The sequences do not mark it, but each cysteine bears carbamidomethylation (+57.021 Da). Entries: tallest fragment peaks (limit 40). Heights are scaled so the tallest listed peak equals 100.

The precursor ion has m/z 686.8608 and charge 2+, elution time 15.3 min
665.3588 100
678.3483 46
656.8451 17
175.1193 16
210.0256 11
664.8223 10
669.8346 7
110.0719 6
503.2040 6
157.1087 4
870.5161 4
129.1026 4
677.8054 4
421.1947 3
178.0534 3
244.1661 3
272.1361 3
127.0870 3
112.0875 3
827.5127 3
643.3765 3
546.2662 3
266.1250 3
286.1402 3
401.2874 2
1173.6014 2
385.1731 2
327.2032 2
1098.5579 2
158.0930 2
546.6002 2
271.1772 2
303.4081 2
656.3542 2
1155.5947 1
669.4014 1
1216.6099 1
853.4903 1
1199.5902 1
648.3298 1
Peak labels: 112.0875 imm. R-17 | 157.1087 y1-18 | 158.0930 y1-17 | 175.1193 y1 | 272.1361 y2-17 | 503.2040 b4 | 669.4014 y5-17 | 678.3483 precursor-17^2 | 853.4903 y7-17 | 870.5161 y7 | 1199.5902 y10-17 | 1216.6099 y10
Leading candidate: RCGEPSK[Carbamyl]LINR
Confidence: 0.40
Neutral mass: 1371.707 Da

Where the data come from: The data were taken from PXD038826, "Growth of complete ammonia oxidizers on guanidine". The sample comes from Candidatus Nitrospira inopinata. Cleavage enzyme: trypsin. Fragmentation: HCD; instrument: Q Exactive HF.